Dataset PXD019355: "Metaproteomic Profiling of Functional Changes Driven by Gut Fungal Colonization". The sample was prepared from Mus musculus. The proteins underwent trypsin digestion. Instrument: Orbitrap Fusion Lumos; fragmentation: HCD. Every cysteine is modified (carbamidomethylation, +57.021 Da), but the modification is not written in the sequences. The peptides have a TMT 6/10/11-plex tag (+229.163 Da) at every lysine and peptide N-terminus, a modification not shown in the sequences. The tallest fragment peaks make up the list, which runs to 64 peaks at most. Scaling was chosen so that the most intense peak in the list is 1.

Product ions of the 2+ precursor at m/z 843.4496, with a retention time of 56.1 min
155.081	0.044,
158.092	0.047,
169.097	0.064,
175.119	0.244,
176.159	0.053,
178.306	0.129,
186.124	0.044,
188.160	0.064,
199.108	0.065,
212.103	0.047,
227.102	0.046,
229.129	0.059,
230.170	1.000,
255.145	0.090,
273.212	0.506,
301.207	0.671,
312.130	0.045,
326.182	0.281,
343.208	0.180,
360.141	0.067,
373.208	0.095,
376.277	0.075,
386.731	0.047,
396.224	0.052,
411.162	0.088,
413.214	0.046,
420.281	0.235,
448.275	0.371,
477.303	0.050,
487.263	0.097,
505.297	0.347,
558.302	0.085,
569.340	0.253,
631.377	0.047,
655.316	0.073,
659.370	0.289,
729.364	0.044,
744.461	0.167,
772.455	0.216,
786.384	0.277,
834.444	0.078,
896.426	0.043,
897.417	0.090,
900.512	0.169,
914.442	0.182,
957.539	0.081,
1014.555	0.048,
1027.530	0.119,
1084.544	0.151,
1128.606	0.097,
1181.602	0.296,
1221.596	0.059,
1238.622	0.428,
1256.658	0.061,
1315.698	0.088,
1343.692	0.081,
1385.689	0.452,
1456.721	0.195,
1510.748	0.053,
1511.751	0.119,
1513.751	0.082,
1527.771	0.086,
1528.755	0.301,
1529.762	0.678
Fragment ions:
mz,ion
175.119,y1
343.208,y3
487.263,y5
558.302,y6
729.364,y8
786.384,y9
914.442,y10
1027.530,y11
1084.544,y12
1181.602,y13
1238.622,y14
1385.689,y15
301.207,b1
448.275,b2
505.297,b3
659.370,b5
772.455,b6
900.512,b7
957.539,b8
1014.555,b9
1128.606,b10
1256.658,b12
1343.692,b13
158.092,y1-NH3
229.129,y2-NH3
326.182,y3-NH3
413.214,y4-NH3
655.316,y7-NH3
896.426,y10-H2O
897.417,y10-NH3
1221.596,y14-NH3
273.212,a1
420.281,a2
477.303,a3
631.377,a5
744.461,a6
1315.698,a13
834.444,parent-H2O(2+)
155.081,int GP
169.097,int PA
212.103,int GPG
396.224,int PGLQ
230.170,intact tag
Proposed sequence: AFGPGLQGGNAGSPAR
Assignment confidence: 99%
Alternatives: none close
Modifications: only the fixed ones; Elemental formula: C70[13C]4H117N22[15N]O22; Theoretical neutral mass: 1684.8848 Da; Precursor mass error: -0.1 ppm; Explained intensity: 75%; Bond coverage: 14 of 15; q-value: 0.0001; Species: Mus musculus